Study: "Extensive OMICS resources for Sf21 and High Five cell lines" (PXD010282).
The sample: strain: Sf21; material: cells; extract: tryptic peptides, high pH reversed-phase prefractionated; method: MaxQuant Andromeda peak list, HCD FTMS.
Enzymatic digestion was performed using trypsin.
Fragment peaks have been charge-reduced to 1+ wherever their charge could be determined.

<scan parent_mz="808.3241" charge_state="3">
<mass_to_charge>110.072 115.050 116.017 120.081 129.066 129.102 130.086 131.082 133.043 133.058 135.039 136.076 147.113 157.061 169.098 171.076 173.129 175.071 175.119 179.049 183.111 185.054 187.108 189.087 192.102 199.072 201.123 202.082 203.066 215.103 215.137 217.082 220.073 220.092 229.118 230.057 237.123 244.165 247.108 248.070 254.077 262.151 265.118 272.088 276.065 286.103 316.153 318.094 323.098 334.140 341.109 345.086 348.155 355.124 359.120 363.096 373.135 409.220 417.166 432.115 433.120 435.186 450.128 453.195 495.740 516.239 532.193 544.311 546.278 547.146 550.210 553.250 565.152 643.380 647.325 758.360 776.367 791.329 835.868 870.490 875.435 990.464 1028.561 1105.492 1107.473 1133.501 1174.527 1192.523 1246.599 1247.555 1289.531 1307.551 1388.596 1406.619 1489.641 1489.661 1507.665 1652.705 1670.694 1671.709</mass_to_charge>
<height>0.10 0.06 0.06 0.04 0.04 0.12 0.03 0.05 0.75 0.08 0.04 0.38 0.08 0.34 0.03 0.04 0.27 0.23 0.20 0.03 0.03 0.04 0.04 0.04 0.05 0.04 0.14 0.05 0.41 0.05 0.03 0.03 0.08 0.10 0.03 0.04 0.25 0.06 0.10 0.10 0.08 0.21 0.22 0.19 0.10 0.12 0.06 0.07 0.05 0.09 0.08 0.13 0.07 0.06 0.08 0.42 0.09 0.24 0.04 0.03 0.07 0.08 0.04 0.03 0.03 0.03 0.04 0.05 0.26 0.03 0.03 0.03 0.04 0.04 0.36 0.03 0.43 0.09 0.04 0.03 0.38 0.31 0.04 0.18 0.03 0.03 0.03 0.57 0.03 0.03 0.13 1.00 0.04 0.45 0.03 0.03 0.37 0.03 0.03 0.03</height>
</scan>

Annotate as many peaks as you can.
  175.12 y1
  262.15 y2
  409.22 y3
  546.28 y4
  647.33 y5
  776.37 y6
  875.44 y7
  990.46 y8
  495.74 y8(2+)
  1105.49 y9
  553.25 y9(2+)
  1192.52 y10
  1307.55 y11
  1406.62 y12
  1507.67 y13
  835.87 y14(2+)
  203.07 b2
  363.10 b3
  450.13 b4
  565.15 b5
  758.36 y6-H2O
  1289.53 y11-H2O
  1388.60 y12-H2O
  1489.66 y13-H2O
  1652.71 y14-H2O
  185.05 b2-H2O
  345.09 b3-H2O
  432.12 b4-H2O
  547.15 b5-H2O
  175.07 a2
  171.08 ST-H2O internal
  173.13 TV-CO internal
  183.11 TV-H2O internal
  187.11 VD-CO internal
  189.09 ST internal
  201.12 TV internal
  215.10 VD internal
  220.07 C[Carbamidomethyl]S-CO internal
  229.12 VE internal
  230.06 C[Carbamidomethyl]S-H2O internal
  237.12 TY-CO internal
  247.11 TY-H2O internal
  248.07 C[Carbamidomethyl]S internal
  265.12 TY internal
  276.07 DC[Carbamidomethyl] internal
  318.09 DSD internal
  433.12 DSDD internal
  453.20 STYT internal
  110.07 immonium H
  120.08 immonium F
  133.04 immonium C(cam)
  136.08 immonium Y

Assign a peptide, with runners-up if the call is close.
  SDC[Carbamidomethyl]SDSTYTVDSDDVETHFSR, probability 99%

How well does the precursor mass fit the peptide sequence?
Expected m/z 808.3240; deviation +0.1 ppm.

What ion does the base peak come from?
The signal at m/z 1307.551 is annotated y11: the last 11 residues (DSDDVETHFSR), charge 1+.

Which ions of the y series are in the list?
y1, y2, y3, y4, y5, y6, y7, y8, y9, y10, y11, y12, y13 and y14.